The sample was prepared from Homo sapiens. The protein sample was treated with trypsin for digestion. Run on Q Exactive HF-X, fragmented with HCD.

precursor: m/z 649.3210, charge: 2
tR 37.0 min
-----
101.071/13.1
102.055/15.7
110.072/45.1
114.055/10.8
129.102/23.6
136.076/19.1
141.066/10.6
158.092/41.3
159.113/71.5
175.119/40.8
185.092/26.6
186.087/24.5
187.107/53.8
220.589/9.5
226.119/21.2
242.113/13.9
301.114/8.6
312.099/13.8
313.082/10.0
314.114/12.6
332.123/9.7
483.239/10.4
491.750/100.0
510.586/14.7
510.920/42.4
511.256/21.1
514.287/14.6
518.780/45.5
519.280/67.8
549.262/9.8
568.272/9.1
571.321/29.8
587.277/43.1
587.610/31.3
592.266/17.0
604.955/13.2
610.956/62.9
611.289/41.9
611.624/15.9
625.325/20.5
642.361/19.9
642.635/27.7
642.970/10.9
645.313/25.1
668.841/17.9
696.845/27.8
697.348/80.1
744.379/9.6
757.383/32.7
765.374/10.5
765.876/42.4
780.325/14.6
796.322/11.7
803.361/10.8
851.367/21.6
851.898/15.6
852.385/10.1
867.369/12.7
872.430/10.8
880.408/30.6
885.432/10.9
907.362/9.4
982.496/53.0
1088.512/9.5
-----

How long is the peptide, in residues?
Number of residues: 12.

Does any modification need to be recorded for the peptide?
No, none.

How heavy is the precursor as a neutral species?
(m/z − 1.00728) × 2 = 1296.627 Da.

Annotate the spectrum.
175.119 → y1+
571.321 → y5+
642.361 → y6+
757.383 → y7+
982.496 → y9+
491.750 → y9++
187.107 → b2+
158.092 → y1-NH3+
625.325 → y6-NH3+
483.239 → y9-NH3++
159.113 → a2+
226.119 → AGP internal
101.071 → Imm-Q
102.055 → Imm-E

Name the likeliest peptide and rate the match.
SVEPQDAGPLER
Est. probability: 99%

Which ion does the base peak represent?
m/z 491.750 = y9++; the last 9 residues (PQDAGPLER), charge 2+.